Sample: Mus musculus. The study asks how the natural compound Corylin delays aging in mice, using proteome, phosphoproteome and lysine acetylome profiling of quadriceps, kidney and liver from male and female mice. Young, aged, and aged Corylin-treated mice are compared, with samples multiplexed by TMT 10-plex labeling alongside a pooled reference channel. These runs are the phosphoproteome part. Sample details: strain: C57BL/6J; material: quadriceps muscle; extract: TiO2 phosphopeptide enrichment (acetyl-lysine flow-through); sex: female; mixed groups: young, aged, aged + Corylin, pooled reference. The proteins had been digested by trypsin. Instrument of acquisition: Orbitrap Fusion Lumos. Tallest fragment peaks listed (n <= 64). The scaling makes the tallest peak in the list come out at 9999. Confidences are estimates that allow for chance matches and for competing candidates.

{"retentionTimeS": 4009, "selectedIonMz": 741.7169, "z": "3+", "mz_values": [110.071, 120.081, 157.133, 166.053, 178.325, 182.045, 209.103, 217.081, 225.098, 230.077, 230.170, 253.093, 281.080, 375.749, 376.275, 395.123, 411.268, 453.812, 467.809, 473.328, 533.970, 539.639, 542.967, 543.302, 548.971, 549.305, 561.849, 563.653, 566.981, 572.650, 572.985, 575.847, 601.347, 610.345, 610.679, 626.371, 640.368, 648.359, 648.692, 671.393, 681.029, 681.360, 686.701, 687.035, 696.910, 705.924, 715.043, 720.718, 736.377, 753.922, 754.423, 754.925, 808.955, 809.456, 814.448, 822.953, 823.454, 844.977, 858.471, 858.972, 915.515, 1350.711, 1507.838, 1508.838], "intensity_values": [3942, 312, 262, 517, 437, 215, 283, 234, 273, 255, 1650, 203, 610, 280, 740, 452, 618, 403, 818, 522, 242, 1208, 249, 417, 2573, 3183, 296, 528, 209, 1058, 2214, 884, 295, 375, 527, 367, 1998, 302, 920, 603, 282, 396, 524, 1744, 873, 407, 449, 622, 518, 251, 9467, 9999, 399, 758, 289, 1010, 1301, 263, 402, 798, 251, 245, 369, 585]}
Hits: {"(tmt)-YK(tmt)AISEELDHALNDM(ox)": "99%"}
PTMs: a TMT 6/10/11-plex tag on the N-terminus, a TMT 6/10/11-plex tag on K2 and oxidation on M15 | Formula: C91[13C]8H157N21[15N]2O32S | Theoretical neutral mass: 2222.1295 Da | Mass error: -0.3 ppm | Intensity explained: 58% | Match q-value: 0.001 | Taxon: Mus musculus | Neutral mass: 2222.129 Da | Order taken from the database: Y1-K2, S5-E6
Fragment annotation: 110.071 [Imm-H], 166.053 [y_1], 217.081 [y_2-CH4SO], 230.170 [tag ion], 281.080 [y_2], 375.749 [b_2^2], 395.123 [y_3], 411.268 [b_3^2], 467.809 [b_4^2], 575.847 [b_6^2], 640.368 [b_7^2], 696.910 [b_8^2], 754.423 [b_9^2], 754.925 [b_9^2+i], 822.953 [b_10^2], 823.454 [b_10^2+i], 858.471 [b_11^2], 858.972 [b_11^2+i], 1507.838 [b_9], 1508.838 [b_9+i]